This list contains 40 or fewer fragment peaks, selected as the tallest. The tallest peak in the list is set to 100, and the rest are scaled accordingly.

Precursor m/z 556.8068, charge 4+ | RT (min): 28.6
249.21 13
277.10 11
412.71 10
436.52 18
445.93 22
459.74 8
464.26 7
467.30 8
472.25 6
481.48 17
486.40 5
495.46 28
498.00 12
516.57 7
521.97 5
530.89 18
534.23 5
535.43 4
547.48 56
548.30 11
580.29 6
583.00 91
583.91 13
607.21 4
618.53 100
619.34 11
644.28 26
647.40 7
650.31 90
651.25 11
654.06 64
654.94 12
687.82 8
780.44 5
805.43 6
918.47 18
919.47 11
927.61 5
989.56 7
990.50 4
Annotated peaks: y4 = 472.25, y6 +AT = 644.28, y9(2+) +NVH = 498.00, y10(2+) +V = 547.48, y11(2+) +A = 583.00, y12(2+) +A = 618.53, y12(3+) = 412.71, y13(2+) +A = 654.06, y13(3+) = 436.52, y19(3+) = 650.31, y20(3+) +I = 687.82, b2 +YI = 277.10, b4 +EK = 534.23, b7 +VDG = 805.43, b8 +L = 918.47, b8(2+) = 459.74, b9 +A = 989.56, b9(2+) = 495.46, b10(2+) +A = 530.89, a2 = 249.21, b8 M+1 = 919.47, b9 M+1 = 990.50
First choice: YIEKVDGLAAAVNVHATPTVR
How sure: confident, 99%
Modified residues: none
Calculated mass: 2223.2012 Da
Mass error: -1.4 ppm
Intensity explained: 79%
Cleavages seen: 11 of 20
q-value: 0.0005
Order not shown by the fragments: E3-K4, V5-G7, N13-H15, A16-T17, P18-R21

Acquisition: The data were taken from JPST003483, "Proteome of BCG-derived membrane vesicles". This one is from Mycobacterium tuberculosis variant bovis BCG. Sample conditions: strain: BCG; material: membrane vesicles; extract: SDS-PAGE in-gel tryptic digest. Enzyme: trypsin. Data acquired on LTQ Orbitrap Velos Pro. Fragment m/z values are accurate only to about 0.5.